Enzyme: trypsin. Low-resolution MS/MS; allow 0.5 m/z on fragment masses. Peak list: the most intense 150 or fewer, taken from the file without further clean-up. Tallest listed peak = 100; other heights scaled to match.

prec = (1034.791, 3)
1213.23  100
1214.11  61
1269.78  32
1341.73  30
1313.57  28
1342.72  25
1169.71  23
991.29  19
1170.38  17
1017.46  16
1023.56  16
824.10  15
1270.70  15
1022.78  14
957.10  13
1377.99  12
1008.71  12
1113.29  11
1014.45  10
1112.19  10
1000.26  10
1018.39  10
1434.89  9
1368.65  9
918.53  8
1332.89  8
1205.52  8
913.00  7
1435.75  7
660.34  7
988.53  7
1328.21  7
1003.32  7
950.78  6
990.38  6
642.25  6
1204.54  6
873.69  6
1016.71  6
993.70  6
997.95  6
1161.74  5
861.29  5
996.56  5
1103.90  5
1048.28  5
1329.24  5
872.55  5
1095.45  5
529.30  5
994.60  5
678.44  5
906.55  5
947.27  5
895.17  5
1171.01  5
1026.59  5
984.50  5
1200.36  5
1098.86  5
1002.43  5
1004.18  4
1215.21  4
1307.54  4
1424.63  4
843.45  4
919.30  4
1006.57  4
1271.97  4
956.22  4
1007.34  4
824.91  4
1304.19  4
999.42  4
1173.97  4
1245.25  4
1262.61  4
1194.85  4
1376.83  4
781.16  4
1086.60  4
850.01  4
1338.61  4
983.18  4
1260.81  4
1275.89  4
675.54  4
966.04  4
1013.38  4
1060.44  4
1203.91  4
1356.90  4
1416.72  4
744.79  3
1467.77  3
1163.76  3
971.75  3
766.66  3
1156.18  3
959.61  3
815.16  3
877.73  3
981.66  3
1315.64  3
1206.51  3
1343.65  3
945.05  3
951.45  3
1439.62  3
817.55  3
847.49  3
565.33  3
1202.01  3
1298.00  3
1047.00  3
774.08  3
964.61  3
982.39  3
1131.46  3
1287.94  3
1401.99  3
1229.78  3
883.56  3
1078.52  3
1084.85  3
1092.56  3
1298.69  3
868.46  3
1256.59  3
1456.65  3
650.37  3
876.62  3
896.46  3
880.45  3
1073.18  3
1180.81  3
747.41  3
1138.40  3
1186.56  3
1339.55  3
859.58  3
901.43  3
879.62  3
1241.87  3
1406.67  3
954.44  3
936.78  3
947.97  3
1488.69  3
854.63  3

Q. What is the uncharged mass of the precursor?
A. By the relation M = (m/z − 1.00728) × 3, M is 3101.351 Da.

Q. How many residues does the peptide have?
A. The peptide is 29 residues long.

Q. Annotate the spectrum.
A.
ion	m/z
y15^2+	824.10
y7	843.45
b9	880.45
y26^3+	918.53
y27^3+	957.10
b10-17	991.29
y20^2+	1112.19
y21^2+	1169.71
y22^2+	1213.23
y23^2+	1269.78
y24^2+	1313.57
y25^2+	1341.73
y27^2+	1434.89
b14	1456.65
y13	1488.69

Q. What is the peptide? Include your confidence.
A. {"SFDAGSLSDQDSFVSATDMANLSDLDTHR": "99%"}

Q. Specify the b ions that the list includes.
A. b9 and b14.

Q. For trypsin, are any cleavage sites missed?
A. No.

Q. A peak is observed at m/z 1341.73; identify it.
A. The signal at m/z 1341.73 corresponds to y25^2+, namely the last 25 residues (GSLSDQDSFVSATDMANLSDLDTHR), charge 2+.